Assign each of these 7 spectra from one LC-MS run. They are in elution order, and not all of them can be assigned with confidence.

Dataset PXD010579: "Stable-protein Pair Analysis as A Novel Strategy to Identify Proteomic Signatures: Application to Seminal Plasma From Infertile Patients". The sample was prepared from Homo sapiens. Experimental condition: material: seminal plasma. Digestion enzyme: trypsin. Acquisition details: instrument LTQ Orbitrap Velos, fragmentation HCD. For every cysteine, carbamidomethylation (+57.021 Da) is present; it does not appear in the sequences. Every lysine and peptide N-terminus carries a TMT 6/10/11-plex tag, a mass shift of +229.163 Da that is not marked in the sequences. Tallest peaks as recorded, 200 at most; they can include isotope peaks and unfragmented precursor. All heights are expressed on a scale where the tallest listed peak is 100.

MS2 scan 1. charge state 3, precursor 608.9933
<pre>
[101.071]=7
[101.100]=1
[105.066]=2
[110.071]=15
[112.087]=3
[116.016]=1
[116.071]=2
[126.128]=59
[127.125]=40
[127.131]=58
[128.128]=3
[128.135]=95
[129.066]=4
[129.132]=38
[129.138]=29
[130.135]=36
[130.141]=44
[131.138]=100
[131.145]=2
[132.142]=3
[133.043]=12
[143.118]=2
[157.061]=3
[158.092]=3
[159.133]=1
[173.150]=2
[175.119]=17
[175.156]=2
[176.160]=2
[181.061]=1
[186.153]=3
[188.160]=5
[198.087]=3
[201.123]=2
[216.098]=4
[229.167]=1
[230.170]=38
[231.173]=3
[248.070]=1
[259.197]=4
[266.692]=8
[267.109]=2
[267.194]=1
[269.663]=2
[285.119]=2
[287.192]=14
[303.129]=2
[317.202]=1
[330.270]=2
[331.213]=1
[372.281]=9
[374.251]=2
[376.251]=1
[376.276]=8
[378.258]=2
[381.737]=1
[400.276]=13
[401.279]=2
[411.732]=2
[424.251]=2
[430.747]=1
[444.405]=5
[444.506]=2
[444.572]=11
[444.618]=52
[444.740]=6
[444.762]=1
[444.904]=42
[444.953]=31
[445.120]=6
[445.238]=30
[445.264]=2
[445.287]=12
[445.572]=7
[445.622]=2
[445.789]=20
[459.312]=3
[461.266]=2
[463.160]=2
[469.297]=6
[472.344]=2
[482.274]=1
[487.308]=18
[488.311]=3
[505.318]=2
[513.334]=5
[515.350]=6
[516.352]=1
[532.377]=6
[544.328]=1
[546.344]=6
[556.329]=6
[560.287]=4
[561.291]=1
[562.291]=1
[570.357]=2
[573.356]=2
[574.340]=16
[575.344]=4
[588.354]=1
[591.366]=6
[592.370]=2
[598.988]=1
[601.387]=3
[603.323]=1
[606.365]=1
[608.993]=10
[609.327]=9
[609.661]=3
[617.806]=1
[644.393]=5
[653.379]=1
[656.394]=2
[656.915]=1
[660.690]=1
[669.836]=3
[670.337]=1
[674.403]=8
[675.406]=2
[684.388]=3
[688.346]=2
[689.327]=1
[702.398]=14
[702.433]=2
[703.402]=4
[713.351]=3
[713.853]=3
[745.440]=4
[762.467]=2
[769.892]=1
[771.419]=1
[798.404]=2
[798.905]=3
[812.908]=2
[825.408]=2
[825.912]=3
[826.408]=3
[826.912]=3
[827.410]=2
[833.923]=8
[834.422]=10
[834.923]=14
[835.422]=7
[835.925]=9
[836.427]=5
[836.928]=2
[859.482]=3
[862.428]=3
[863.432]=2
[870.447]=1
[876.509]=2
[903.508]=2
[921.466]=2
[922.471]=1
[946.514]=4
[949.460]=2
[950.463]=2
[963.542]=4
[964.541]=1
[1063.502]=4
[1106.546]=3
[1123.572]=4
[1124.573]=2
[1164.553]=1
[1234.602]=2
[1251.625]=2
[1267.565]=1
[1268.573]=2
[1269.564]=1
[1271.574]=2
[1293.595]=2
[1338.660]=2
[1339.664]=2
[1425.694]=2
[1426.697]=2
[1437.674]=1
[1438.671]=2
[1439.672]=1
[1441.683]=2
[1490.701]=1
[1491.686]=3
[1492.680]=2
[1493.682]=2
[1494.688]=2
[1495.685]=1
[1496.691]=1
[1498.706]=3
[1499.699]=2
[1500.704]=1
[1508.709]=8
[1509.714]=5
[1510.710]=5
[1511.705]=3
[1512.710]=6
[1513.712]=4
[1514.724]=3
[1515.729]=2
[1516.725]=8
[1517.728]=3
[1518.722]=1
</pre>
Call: GLSSQCSNTEKR
ID confidence: 99%
Competing matches: none close
Chemical formula: C68[13C]8H131N21[15N]2O26S
Peak annotations:
131.138 → reporter ion
128.135 → reporter ion
126.128 → reporter ion
127.131 → reporter ion
130.141 → reporter ion
127.125 → reporter ion
129.132 → reporter ion
230.170 → cleaved tag
130.135 → reporter ion
129.138 → reporter ion
487.308 → b3+
175.119 → y1+
574.340 → b4+
702.398 → b5+
287.192 → b1+
400.276 → b2+
133.043 → Imm-C(cam)
608.993 → parent+++
609.327 → parent+++ isotope
372.281 → a2+
674.403 → a5+
266.692 → y2++
101.071 → Imm-Q
469.297 → b3-H2O+
515.350 → y2-NH3+
556.329 → b4-H2O+
532.377 → y2+
546.344 → a4+
644.393 → y3-NH3+
1123.572 → y7+
703.402 → b5+ isotope
946.514 → y6-NH3+
745.440 → y4-NH3+
259.197 → a1+
963.542 → y6+
1063.502 → b8+
575.344 → b4+ isotope
859.482 → y5-NH3+
713.351 → y10++
128.128 → reporter ion
862.428 → b6+
669.836 → y9++
112.087 → Imm-R-NH3
713.853 → y10++ isotope
132.142 → reporter ion isotope
609.661 → parent+++ 2nd isotope
459.312 → a3+
1106.546 → y7-NH3+
231.173 → cleaved tag isotope
488.311 → b3+ isotope
158.092 → y1-NH3+
684.388 → b5-H2O+
1338.660 → y9+
921.466 → a7+
1293.595 → b10+
1124.573 → y7+ isotope
949.460 → b7+
1251.625 → y8+
401.279 → b2+ isotope
863.432 → b6+ isotope
285.119 → SSQ-H2O internal
1426.697 → y10+ isotope
1425.694 → y10+
876.509 → y5+
1234.602 → y8-NH3+
303.129 → SSQ internal
675.406 → a5+ isotope
762.467 → y4+
131.145 → reporter ion
950.463 → b7+ isotope
1339.664 → y9+ isotope
463.160 → SSQC internal
670.337 → y9++ isotope
964.541 → y6+ isotope
1164.553 → b9+
267.194 → y2++ isotope
381.737 → y4++
516.352 → y2-NH3+ isotope
769.892 → y11++
922.471 → a7+ isotope
331.213 → y3++
588.354 → TEK internal
482.274 → y6++
617.806 → y8-NH3++

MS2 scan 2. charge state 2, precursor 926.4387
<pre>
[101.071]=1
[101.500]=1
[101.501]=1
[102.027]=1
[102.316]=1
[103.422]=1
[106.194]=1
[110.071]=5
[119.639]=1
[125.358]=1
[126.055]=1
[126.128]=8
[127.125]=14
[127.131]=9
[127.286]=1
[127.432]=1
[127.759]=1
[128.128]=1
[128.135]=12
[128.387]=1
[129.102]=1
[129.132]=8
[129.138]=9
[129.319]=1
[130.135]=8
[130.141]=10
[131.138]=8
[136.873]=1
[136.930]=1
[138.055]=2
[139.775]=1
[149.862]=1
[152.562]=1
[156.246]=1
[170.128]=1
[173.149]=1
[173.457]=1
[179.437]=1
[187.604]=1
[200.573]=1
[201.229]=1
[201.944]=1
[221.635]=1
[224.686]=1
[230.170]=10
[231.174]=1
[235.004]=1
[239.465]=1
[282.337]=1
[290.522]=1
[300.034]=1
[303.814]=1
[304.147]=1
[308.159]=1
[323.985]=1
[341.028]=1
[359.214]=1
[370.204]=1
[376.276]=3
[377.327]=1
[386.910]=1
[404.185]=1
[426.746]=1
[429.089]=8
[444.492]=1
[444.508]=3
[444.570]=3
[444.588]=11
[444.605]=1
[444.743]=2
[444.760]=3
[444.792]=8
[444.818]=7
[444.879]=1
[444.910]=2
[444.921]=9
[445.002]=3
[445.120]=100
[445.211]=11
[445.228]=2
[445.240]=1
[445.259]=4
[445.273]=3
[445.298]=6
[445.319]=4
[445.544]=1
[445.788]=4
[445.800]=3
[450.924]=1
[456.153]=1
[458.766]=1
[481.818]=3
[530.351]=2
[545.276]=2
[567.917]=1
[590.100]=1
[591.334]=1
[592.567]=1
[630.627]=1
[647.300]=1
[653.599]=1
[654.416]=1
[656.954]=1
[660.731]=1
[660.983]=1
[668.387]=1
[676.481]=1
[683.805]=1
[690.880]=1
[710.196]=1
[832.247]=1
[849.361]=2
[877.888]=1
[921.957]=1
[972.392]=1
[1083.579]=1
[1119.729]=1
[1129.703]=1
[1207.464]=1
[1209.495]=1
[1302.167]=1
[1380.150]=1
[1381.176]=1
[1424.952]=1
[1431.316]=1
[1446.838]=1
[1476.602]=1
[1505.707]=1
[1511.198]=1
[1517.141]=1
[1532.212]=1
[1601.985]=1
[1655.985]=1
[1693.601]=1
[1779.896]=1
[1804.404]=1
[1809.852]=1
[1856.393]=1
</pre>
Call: no peptide assigned

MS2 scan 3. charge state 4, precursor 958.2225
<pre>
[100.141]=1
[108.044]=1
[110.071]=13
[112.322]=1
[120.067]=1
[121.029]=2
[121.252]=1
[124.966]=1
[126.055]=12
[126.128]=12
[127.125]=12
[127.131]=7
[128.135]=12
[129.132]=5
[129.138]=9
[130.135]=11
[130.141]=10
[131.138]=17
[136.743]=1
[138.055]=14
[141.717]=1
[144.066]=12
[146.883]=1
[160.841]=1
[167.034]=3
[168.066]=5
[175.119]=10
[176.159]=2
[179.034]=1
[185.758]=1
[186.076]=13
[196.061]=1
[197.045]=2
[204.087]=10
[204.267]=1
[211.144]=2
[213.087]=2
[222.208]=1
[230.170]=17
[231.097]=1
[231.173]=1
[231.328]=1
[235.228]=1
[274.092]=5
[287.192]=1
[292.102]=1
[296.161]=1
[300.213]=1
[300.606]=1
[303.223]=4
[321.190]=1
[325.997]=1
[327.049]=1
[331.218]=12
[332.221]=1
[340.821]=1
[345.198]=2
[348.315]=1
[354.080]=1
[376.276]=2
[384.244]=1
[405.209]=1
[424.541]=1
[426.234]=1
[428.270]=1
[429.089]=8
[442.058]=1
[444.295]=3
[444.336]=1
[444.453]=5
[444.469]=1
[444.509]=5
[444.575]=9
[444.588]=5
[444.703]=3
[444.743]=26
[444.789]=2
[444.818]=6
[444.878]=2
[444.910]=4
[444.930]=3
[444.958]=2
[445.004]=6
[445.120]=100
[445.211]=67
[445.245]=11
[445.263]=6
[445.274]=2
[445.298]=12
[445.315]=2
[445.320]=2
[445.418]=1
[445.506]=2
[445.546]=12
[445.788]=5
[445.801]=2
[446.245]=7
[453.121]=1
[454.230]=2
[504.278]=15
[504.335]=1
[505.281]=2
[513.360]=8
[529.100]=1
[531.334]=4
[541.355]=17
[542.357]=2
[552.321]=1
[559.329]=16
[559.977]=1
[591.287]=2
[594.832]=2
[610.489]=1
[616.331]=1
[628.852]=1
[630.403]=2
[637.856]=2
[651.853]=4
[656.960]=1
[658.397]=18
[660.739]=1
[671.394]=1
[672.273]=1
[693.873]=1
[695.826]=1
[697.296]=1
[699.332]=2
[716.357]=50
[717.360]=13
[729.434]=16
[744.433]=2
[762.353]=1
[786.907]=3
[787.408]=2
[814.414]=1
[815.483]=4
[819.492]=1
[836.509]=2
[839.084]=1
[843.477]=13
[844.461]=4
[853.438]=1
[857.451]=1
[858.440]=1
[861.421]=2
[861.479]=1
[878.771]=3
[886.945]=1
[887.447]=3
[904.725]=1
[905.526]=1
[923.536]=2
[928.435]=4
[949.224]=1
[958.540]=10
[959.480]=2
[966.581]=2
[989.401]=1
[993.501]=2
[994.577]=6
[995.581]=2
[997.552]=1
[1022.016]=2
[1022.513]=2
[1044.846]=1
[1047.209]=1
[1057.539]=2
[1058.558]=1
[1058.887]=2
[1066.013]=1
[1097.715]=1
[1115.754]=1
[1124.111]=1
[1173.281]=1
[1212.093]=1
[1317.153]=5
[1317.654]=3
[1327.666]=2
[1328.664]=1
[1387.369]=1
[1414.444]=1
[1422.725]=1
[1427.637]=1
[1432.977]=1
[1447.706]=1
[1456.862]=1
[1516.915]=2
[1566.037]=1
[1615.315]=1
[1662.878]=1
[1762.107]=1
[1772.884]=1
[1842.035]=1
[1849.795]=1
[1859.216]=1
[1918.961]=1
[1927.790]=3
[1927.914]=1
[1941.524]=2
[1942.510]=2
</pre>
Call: no peptide assigned

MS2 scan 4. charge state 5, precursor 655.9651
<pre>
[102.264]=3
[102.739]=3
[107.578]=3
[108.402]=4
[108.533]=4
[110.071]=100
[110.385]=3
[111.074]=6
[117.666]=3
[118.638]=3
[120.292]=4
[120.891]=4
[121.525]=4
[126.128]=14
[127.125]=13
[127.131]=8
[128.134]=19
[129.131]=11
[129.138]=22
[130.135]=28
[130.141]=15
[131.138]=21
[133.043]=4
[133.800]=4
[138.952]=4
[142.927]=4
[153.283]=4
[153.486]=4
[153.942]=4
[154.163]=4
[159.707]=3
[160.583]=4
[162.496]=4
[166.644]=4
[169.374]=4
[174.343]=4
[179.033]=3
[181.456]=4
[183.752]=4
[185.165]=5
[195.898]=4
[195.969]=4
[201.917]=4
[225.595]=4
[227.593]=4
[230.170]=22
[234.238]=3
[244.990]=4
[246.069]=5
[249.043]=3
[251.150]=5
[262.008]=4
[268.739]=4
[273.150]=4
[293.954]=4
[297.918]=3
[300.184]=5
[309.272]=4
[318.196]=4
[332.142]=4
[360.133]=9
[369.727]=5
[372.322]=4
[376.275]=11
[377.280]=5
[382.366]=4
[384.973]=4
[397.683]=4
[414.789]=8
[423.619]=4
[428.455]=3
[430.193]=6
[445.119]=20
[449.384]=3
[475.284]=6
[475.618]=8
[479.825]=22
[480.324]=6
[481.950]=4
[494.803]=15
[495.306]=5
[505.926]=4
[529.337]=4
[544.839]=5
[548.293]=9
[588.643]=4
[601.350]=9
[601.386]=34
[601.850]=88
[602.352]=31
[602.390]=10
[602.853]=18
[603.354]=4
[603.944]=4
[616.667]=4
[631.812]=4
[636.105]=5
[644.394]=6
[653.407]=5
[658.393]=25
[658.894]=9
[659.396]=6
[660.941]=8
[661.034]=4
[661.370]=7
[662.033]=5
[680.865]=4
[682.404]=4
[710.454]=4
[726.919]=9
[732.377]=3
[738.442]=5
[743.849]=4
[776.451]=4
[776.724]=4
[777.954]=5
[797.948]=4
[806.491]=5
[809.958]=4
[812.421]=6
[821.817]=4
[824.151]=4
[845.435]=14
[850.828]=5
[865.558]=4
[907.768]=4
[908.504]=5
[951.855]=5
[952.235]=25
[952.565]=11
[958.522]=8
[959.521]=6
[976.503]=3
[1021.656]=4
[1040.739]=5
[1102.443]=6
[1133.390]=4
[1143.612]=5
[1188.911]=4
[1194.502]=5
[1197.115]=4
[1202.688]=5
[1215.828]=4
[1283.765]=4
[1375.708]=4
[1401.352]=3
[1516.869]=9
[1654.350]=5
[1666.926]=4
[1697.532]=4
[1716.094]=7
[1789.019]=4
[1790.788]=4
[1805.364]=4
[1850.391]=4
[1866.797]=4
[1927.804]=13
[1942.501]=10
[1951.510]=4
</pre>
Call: KLQCVDLHVISNDVCAQVHPQK
ID confidence: 90%
Competing matches: none close
Chemical formula: C134[13C]12H242N37[15N]3O40S2
Peak annotations:
110.071 → Imm-H
601.850 → b6++
601.386 → y3+
602.352 → b6++ isotope
130.135 → reporter ion
658.393 → b7++
129.138 → reporter ion
230.170 → cleaved tag
131.138 → reporter ion
128.134 → reporter ion
602.853 → b6++ 2nd isotope
130.141 → reporter ion
494.803 → b4++
126.128 → reporter ion
127.125 → reporter ion
129.131 → reporter ion
376.275 → y1+
602.390 → y3+ isotope
658.894 → b7++ isotope
726.919 → b8++
360.133 → CAQ internal
127.131 → reporter ion
414.789 → b3++
661.370 → b13+++ isotope
111.074 → Imm-H isotope
659.396 → b7++ 2nd isotope
430.193 → ISND internal
495.306 → b4++ isotope
738.442 → y4+
369.727 → y4++
1202.688 → b6+
377.280 → y1+ isotope
133.043 → Imm-C(cam)
661.034 → b13+++
603.354 → b6++ 3rd isotope
776.451 → b9++

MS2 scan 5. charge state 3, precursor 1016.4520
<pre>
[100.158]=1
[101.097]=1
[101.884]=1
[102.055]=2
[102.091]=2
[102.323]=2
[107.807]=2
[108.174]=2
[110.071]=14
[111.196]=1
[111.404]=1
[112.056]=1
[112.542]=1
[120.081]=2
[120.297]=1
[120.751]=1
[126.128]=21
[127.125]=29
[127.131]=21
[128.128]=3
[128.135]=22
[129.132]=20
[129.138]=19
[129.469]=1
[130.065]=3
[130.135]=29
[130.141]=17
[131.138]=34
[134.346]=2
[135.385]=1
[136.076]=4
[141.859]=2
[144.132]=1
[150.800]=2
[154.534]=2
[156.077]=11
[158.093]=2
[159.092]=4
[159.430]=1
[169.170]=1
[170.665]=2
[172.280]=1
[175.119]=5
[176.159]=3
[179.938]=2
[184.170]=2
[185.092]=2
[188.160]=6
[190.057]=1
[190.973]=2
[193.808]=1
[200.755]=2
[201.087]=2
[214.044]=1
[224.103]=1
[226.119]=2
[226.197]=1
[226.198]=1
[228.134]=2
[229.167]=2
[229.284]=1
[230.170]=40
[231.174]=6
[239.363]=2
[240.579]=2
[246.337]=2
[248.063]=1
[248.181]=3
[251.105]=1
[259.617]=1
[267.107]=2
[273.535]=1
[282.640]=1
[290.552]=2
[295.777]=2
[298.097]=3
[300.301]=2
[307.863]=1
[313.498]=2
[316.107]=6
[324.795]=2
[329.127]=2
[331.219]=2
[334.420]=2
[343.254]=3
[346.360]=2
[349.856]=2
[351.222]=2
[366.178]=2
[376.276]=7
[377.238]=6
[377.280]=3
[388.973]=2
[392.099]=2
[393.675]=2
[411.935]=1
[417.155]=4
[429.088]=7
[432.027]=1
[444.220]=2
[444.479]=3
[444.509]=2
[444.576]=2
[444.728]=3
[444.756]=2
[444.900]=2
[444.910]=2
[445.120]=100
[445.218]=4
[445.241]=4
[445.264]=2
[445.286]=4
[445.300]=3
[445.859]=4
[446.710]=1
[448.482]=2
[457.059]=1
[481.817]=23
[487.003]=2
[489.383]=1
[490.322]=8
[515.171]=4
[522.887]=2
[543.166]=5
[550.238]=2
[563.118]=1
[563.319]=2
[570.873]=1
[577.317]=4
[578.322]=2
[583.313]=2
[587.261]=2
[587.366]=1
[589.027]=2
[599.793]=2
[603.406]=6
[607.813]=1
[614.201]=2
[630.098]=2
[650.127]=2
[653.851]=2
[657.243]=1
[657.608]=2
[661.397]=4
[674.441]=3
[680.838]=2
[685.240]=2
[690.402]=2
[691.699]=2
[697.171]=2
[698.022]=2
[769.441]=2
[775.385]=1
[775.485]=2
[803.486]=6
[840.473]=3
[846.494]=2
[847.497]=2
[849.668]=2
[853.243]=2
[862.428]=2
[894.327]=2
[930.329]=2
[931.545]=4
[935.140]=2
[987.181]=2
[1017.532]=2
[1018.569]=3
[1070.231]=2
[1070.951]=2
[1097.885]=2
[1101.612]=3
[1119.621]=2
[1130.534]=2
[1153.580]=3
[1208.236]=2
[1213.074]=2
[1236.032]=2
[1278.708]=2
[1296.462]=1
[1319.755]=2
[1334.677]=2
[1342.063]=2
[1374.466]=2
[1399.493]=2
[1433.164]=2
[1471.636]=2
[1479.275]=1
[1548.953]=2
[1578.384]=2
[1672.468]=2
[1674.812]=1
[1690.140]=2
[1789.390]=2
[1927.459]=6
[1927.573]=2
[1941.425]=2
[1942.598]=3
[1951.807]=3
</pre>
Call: no peptide assigned

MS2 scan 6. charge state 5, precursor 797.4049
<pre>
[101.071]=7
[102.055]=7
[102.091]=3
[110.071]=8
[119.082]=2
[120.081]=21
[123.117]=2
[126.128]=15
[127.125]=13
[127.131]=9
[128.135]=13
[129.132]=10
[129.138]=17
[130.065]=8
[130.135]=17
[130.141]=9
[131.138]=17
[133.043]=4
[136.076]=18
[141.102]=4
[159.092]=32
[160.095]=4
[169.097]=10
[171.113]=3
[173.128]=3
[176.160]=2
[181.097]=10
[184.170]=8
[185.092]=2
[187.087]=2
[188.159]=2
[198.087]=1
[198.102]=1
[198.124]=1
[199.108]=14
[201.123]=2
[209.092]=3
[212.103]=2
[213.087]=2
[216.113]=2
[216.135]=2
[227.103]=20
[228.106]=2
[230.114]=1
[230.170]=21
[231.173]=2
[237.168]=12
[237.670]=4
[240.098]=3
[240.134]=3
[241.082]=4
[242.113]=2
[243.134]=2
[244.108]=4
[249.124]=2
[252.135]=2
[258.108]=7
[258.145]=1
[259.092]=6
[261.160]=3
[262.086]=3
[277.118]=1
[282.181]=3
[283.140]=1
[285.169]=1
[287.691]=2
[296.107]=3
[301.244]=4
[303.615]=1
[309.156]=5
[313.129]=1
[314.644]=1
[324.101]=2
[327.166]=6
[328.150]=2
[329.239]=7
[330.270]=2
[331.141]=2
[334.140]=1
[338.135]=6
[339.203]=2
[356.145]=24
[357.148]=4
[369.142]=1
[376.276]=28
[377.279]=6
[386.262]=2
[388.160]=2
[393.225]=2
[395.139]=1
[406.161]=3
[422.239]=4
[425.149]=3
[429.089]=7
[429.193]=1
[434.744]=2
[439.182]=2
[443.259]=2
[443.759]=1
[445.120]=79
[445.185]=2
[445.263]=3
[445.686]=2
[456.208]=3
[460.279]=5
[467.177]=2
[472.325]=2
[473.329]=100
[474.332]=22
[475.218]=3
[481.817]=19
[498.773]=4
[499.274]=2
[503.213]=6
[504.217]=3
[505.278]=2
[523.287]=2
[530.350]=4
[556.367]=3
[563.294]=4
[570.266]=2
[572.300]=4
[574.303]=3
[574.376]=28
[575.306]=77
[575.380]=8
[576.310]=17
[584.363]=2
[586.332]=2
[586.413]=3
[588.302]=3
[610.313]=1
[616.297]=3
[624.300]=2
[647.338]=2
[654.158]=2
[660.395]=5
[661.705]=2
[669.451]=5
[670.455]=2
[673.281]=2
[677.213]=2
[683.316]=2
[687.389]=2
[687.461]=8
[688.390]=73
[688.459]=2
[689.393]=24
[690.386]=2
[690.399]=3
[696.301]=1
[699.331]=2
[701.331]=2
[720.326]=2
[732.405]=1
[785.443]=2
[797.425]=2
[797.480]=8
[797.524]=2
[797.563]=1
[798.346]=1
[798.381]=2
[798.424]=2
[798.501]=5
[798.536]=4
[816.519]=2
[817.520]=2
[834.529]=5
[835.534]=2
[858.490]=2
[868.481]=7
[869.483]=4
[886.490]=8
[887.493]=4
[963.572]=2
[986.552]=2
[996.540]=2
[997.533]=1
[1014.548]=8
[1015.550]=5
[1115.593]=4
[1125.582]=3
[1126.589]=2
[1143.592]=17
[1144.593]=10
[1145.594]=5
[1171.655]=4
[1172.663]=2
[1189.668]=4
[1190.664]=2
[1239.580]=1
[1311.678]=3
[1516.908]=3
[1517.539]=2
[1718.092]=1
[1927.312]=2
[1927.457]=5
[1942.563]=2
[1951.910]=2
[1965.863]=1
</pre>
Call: VMDLPTQEPALGTTCYASGWGSIEPEEFLTPK
ID confidence: 90%
Competing matches: none close
Chemical formula: C173[13C]8H278N38[15N]2O56S2
Peak annotations:
473.329 → y2+
575.306 → b3+
688.390 → b4+
159.092 → Imm-W
376.276 → y1+
574.376 → y3+
689.393 → b4+ isotope
356.145 → EPE internal
474.332 → y2+ isotope
230.170 → cleaved tag
120.081 → Imm-F
227.103 → EP internal
136.076 → Imm-Y
131.138 → reporter ion
129.138 → reporter ion
576.310 → b3+ isotope
130.135 → reporter ion
1143.592 → b8+
126.128 → reporter ion
199.108 → PT internal
128.135 → reporter ion
127.125 → reporter ion
237.168 → y2++
129.132 → reporter ion
181.097 → PT-H2O internal
169.097 → PA internal
1144.593 → b8+ isotope
130.141 → reporter ion
127.131 → reporter ion
687.461 → y4+
886.490 → b6+
1014.548 → b7+
575.380 → y3+ isotope
868.481 → b6-H2O+
329.239 → b1+
258.108 → QE internal
102.055 → Imm-E
101.071 → Imm-Q
338.135 → EPE-H2O internal
259.092 → EE internal
503.213 → PEEF internal
377.279 → y1+ isotope
327.166 → PTQ internal
834.529 → y5+
460.279 → b2+
309.156 → PTQ-H2O internal
669.451 → y4-H2O+
660.395 → a4+
1145.594 → b8+ 2nd isotope
1015.550 → b7+ isotope
1115.593 → a8+
133.043 → Imm-C(cam)
1189.668 → y8+
241.082 → EE-H2O internal
357.148 → EPE internal isotope
244.108 → GW internal
887.493 → b6+ isotope
301.244 → a1+
1171.655 → y8-H2O+
237.670 → y2++ isotope
141.102 → PA-CO internal
869.483 → b6-H2O+ isotope
160.095 → Imm-W isotope
209.092 → EP-H2O internal
262.086 → TC internal
240.134 → GSI-H2O internal
296.107 → CY-CO internal
556.367 → y3-H2O+
406.161 → EEF internal
1125.582 → b8-H2O+
173.128 → SI-CO internal
1311.678 → b10+
240.098 → QE-H2O internal
456.208 → PTQE internal
171.113 → LG internal
282.181 → PAL internal
616.297 → PEEFL internal
425.149 → TCY internal
261.160 → FL internal
690.399 → b4+ 2nd isotope
504.217 → PEEF internal isotope
1190.664 → y8+ isotope
586.332 → y8-H2O++
835.534 → y5+ isotope
243.134 → IE internal
785.443 → b5+
688.459 → y4+ isotope
1126.589 → b8-H2O+ isotope
858.490 → a6+
339.203 → PALG internal
228.106 → EP internal isotope
816.519 → y5-H2O+
216.113 → GW-CO internal
324.101 → CY internal
231.173 → cleaved tag isotope
287.691 → y3++
212.103 → TQ-H2O internal
201.123 → SI internal
986.552 → a7+
624.300 → PTQEPA internal
331.141 → SGW internal
670.455 → y4-H2O+ isotope
249.124 → EF-CO internal
388.160 → SGWG internal
963.572 → y6+
996.540 → b7-H2O+
1172.663 → y8-H2O+ isotope
817.520 → y5-H2O+ isotope
395.139 → CYA internal
313.129 → SGW-H2O internal
258.145 → GSI internal
230.114 → TQ internal
277.118 → EF internal

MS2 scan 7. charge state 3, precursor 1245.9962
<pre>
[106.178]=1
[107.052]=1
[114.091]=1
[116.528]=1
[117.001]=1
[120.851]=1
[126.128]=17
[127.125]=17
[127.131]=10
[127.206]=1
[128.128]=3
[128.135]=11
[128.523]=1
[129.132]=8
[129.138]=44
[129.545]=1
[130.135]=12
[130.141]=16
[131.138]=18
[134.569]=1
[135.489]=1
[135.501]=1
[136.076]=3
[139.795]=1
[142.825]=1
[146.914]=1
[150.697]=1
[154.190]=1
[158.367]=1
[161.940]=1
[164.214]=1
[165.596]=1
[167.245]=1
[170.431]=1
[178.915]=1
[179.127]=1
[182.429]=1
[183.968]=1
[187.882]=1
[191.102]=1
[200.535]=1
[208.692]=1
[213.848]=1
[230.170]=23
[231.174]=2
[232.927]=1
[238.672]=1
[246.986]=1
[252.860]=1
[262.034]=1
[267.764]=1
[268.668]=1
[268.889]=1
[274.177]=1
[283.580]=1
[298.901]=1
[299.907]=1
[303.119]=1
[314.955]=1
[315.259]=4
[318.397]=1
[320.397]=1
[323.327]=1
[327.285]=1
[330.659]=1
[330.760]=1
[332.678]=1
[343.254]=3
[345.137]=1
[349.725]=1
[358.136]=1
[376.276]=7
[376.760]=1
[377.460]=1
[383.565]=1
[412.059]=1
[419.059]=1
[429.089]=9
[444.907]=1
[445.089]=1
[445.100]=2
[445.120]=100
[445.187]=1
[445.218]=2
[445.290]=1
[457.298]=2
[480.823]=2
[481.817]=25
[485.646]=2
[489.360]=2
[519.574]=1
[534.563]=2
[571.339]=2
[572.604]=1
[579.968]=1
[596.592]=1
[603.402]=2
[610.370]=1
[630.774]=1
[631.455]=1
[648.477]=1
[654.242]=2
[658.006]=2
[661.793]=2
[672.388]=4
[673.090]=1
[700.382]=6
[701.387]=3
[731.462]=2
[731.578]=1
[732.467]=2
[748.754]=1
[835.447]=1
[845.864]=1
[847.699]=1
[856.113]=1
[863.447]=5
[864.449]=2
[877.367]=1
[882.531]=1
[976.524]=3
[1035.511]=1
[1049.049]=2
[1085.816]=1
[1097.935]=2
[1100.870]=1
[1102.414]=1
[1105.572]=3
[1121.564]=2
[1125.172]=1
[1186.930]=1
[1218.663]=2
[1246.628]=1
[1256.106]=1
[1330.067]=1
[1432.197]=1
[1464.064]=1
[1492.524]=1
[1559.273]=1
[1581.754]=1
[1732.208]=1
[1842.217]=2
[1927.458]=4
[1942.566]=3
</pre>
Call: LNNEYLELNYKEDEYFENIIQNLK
ID confidence: 90%
Competing matches: none close
Chemical formula: C162[13C]12H266N35[15N]3O52
Peak annotations:
129.138 → reporter ion
230.170 → cleaved tag
131.138 → reporter ion
126.128 → reporter ion
127.125 → reporter ion
130.141 → reporter ion
130.135 → reporter ion
128.135 → reporter ion
127.131 → reporter ion
129.132 → reporter ion
376.276 → y1+
700.382 → b4+
863.447 → b5+
315.259 → a1+
672.388 → a4+
136.076 → Imm-Y
128.128 → reporter ion
701.387 → b4+ isotope
1105.572 → b7+
976.524 → b6+
343.254 → b1+
457.298 → b2+
571.339 → b3+
603.402 → y3+
731.462 → y4+
231.174 → cleaved tag isotope
864.449 → b5+ isotope
1218.663 → b8+
732.467 → y4+ isotope
1049.049 → b13++
489.360 → y2+
835.447 → a5+